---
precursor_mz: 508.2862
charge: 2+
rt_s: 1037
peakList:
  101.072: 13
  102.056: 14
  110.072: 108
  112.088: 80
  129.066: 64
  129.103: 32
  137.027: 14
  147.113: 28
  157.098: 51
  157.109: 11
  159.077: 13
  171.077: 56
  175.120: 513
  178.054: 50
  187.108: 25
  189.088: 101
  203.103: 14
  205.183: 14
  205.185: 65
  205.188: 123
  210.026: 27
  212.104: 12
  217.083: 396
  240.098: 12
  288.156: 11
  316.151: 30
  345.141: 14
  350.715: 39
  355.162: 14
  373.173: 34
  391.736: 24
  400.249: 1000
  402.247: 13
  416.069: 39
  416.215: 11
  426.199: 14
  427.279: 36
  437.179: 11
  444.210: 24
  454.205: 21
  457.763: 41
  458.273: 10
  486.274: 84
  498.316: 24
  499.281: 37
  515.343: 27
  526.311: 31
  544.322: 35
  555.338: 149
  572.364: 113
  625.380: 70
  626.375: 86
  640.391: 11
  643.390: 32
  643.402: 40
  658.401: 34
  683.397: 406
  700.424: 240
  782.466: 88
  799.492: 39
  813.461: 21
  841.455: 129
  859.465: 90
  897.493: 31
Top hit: TDVGAGALRR
Estimated probability: 99%
Modified residues: none
Precursor error: +0.8 ppm
Matched intensity: 79%
Bond coverage: 7 of 9
Organism: Homo sapiens
Fragment annotation:
int GA-28	101.07
imm. R-17	112.09
int GA	129.07
int VG-28	129.10
int VG	157.10
y1-18	157.11
y1	175.12
a2	189.09
b2	217.08
a3	288.16
b3	316.15
y7^2	350.72
b4-18	355.16
b4	373.17
y8-17^2	391.74
y8^2	400.25
a5	416.22
b5-18	426.20
y3-17	427.28
b5	444.21
y9^2	457.76
y4-17	498.32
precursor-18^2	499.28
y4	515.34
y5-17	555.34
y5	572.36
y6-17	626.38
y6	643.40
y7-17	683.40
y7	700.42
y8-17	782.47
y8	799.49
a9	813.46
b9	841.46
y9-17	897.49

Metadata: Species of origin: Homo sapiens. Experimental condition: strain: U2OS; material: cells; method: Q Exactive HF; fraction: F1. The enzyme used for digestion was trypsin. Ion dissociation was performed by HCD.